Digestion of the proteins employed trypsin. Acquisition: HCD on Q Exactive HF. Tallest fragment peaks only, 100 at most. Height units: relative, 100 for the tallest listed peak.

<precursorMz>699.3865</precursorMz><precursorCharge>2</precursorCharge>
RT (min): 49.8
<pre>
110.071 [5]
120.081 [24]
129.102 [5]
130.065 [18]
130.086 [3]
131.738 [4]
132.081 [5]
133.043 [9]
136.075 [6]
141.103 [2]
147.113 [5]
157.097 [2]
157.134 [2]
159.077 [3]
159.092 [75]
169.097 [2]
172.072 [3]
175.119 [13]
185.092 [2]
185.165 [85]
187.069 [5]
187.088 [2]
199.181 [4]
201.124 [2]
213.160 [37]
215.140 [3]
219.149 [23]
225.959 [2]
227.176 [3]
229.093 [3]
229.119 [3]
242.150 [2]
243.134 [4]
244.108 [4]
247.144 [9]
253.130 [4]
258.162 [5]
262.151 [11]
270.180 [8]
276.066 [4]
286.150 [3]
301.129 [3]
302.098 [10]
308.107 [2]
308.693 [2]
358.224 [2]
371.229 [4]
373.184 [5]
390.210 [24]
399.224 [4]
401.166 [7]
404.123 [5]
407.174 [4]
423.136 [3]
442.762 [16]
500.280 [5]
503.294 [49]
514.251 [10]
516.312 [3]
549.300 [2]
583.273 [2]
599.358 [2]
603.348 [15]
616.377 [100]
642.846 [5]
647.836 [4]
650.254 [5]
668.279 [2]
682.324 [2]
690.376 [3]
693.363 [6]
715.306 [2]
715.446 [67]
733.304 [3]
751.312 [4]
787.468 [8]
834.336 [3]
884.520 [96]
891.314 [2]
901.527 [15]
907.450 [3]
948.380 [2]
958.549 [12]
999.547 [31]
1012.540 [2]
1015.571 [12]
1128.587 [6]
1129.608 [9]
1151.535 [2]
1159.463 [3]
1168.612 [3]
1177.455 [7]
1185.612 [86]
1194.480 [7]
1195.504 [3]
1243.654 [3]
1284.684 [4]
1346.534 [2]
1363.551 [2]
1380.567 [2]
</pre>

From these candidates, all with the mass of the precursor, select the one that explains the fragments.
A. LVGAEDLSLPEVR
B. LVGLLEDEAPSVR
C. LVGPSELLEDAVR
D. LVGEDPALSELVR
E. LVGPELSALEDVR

Select D (LVGEDPALSELVR). Per candidate, the matched b and y ions number 8 for A, 7 for B, 7 for C, 16 for D and 7 for E.

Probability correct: 0.99
Peaks accounted for:
175.119  y_1 +R
516.312  y_4 +ELV
603.348  y_5 +S
787.468  y_7 +AL
884.520  y_8 +P
442.762  y_8++
999.547  y_9 +D
500.280  y_9++
1128.587  y_10 +E
1185.612  y_11 +G
1284.684  y_12 +V
642.846  y_12++
213.160  b_2 +LV
270.180  b_3 +G
399.224  b_4 +E
514.251  b_5 +D
185.165  a_2
371.229  a_4
690.376  p-H2O++
302.098  int. GED
401.166  int. VGED
Probable second peptide in the scan: VFC[+57.0215]DQTTNNGGWVLIQSR [z=3] - b_2 247.144, y_2 262.151, y_3 390.210, b_3 407.174, y_4 503.294, y_5 616.377, y_6 715.446, b_6 751.312, y_7 901.527, y_8 958.549, y_9 1015.571, y_10 1129.608, b_11 1194.480, y_11 1243.654, b_12 1380.567